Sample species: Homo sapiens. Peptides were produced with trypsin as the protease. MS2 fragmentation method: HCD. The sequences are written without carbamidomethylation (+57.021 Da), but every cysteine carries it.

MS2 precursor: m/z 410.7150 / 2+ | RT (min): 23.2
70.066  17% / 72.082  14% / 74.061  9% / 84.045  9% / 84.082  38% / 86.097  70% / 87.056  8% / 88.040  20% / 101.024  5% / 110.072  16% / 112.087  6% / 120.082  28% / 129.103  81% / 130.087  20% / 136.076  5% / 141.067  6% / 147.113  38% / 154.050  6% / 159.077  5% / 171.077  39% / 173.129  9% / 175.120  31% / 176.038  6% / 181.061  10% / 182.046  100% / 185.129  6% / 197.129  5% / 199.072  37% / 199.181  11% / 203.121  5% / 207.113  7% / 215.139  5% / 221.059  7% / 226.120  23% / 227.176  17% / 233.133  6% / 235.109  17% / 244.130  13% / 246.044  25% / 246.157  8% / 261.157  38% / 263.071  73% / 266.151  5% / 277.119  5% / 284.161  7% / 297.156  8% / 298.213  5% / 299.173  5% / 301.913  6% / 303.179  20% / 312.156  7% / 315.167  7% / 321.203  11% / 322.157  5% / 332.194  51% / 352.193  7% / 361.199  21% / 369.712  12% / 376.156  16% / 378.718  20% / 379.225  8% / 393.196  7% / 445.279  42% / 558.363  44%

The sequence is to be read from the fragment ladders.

Precursor (2+) at m/z 410.7150: neutral mass 819.415 Da.

For the y series, read from the C-terminus and start from water plus a proton (19.018):
y1 147.113: +128.095 = K
y2 261.157: +114.044 = N
y3 332.194: +71.037 = A
y4 445.279: +113.085 = L/I
y5 558.363: +113.084 = L/I
What is left from the last y ion to MH+: 262.06 = a gap that fits D + M(+15.99) (order open)

b series, N-terminal end first, starting from the mass of a proton (1.007):
b2 263.071: +262.064 = a gap that fits D + M(+15.99), or M + M (order open)
b3 376.156: +113.085 = L/I

Combined: [gap 262.064]LLANK. These steps give only the mass of each gap. L is written for L/I.

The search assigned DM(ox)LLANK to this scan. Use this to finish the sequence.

DM(ox) accounts for the 262.064 gap (calc. 262.062).
Total: 819.416 Da calculated, 819.415 Da from the precursor.

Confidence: high, 99%
Fragment ions: y1 +K at 147.113, y2 +N at 261.157, y3 +A at 332.194, y4 +L at 445.279, y5 +L at 558.363, b2 +DM(ox) at 263.071, b3 +L at 376.156, y1-18 at 129.103, y1-17 at 130.087, y2-17 at 244.130, y3-17 at 315.167, b2-64 at 199.072, b3-64 at 312.156, a1 at 88.040, precursor-64^2+ at 378.718, int(LLA) at 298.213, int(LAN) at 299.173, imm(K-17) at 84.082, imm(L/I) at 86.097, imm(N) at 87.056